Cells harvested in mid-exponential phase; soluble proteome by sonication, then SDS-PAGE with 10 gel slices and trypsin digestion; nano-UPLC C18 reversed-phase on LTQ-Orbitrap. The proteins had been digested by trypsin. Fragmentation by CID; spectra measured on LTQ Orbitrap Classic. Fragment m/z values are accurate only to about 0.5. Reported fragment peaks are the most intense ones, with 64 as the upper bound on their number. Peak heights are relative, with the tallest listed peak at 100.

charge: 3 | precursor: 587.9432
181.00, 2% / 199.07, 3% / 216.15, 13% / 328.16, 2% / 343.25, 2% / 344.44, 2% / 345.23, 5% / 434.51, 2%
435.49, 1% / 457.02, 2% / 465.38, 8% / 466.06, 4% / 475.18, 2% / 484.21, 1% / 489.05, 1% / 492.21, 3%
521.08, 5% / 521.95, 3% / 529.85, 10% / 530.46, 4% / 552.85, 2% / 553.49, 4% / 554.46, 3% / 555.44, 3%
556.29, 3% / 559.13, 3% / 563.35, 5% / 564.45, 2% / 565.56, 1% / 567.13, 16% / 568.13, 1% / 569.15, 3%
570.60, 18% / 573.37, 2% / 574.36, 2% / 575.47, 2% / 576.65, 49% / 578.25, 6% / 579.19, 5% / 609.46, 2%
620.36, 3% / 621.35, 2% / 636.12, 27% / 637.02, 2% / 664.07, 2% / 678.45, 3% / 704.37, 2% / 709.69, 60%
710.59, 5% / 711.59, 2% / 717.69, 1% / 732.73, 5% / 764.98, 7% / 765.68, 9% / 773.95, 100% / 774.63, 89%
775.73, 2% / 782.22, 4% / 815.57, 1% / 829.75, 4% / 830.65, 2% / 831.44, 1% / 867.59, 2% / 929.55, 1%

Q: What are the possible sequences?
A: SQEFVIENHDQYPR (99%)

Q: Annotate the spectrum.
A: 199.07 -> b2-NH3 | 216.15 -> b2 | 328.16 -> b3-NH3 | 345.23 -> b3 | 465.38 -> y7²⁺ or b8-H2O²⁺ | 492.21 -> b4 | 529.85 -> y8²⁺ | 563.35 -> y4 | 564.45 -> y4 M+1 | 573.37 -> b5-H2O | 636.12 -> y10²⁺ | 678.45 -> y5 | 709.69 -> y11²⁺ | 773.95 -> y12²⁺

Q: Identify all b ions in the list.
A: b2, b3 and b4.

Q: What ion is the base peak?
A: The peak at m/z 773.95 comes from y12²⁺, that is, the last 12 residues (EFVIENHDQYPR), charge 2+.

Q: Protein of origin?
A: DUF3127 domain-containing protein (DW011_20570, A0A0P0EZ05), residues 27 to 40; it is shared, with other genes numbering 1.

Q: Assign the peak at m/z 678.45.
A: m/z 678.45 represents y5, namely the last 5 residues (DQYPR), charge 1+.